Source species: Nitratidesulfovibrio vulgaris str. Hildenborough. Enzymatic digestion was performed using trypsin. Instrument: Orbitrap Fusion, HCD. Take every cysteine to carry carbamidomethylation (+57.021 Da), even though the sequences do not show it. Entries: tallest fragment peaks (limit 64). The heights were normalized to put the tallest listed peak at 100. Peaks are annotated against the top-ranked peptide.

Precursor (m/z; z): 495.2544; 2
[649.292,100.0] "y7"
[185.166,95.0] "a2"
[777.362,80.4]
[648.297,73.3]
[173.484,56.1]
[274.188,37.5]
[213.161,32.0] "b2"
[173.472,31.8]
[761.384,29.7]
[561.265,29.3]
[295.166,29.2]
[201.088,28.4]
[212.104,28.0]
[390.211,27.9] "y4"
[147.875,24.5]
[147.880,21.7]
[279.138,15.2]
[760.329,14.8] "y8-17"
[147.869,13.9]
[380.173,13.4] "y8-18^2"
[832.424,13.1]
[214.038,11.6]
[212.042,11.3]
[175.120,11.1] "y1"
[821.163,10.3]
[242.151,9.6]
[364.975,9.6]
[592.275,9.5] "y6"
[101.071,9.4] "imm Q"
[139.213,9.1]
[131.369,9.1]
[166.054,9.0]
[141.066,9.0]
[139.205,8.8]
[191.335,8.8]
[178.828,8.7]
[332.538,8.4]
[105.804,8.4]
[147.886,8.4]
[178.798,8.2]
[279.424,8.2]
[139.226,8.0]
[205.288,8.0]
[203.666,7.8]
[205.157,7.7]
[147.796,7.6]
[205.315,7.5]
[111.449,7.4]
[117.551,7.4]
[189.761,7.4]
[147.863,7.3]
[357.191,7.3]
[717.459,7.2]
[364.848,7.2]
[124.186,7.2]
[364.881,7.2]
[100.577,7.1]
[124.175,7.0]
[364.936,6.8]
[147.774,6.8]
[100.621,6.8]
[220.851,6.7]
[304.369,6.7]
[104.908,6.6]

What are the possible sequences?
VLQGSDGSAR 99%
Likely also present: GTALSGDDVR (2+, m/z 495.75): y2 274.188, y5 561.265, y6 648.297, y7 761.384, y8 832.424